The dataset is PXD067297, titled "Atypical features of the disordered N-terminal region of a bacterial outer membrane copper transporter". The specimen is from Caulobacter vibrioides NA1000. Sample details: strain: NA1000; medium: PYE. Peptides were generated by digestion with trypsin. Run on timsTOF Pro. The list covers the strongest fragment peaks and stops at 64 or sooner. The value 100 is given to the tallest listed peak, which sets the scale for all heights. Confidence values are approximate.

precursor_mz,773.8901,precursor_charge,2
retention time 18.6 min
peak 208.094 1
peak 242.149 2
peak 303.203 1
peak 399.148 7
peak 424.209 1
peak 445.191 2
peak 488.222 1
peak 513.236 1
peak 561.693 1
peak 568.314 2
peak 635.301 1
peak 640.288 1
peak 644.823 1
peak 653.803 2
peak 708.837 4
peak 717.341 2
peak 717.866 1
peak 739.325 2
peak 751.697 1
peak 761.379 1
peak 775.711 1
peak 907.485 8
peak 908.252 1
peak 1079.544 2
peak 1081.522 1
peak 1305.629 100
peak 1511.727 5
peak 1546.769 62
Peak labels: 242.15 b2 | 303.20 y3 | 399.15 internal PEGD | 640.29 b6 | 708.84 y13-17^2 | 717.34 y13^2 | 907.49 y8 | 1079.54 y10 | 1081.52 b10 | 1305.63 y12 | 1546.77 precursor
Possible sequences: {"IQPEGDPDKTYVGK": "likely, 80%"}
Measured neutral mass: 1545.766 Da